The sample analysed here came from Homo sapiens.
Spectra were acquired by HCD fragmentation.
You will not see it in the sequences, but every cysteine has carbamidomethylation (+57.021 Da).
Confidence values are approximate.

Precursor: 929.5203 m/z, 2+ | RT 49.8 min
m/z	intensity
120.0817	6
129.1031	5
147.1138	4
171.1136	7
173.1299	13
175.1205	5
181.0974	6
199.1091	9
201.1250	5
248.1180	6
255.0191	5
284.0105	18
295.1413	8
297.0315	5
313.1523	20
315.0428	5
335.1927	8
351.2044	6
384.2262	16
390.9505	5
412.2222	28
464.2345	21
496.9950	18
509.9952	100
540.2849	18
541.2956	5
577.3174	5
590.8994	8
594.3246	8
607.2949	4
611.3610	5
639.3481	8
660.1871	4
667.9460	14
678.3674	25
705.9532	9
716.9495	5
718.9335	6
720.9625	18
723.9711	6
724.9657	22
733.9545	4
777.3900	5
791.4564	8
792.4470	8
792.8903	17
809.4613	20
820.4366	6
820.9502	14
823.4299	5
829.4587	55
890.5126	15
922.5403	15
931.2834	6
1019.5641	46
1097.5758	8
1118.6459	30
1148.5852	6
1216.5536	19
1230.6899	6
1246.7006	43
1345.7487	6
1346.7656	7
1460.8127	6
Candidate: SLPTNVQVEVITIESTK (confidence 99%)
Mods: none
Theoretical neutral mass: 1857.0095 Da
Observed mass: 1857.026 Da
Order taken from the database: S1-L2, P3-N5, S15-T16
Assigned peaks: y1-H2O 129.1031; y1 147.1138; a2 173.1299; b2 201.1250; int. PTN-H2O 295.1413; int. PTN 313.1523; y3 335.1927; int. PTNV 412.2222; y4 464.2345; y5 577.3174; b6-H2O 594.3246; int. PTNVQV 639.3481; y6 678.3674; y7 791.4564; y15-H2O 2+ 820.4366; y15-NH3 2+ 820.9502; y15 2+ 829.4587; y8 890.5126; y9 1019.5641; y10 1118.6459; y11 1246.7006; y12 1345.7487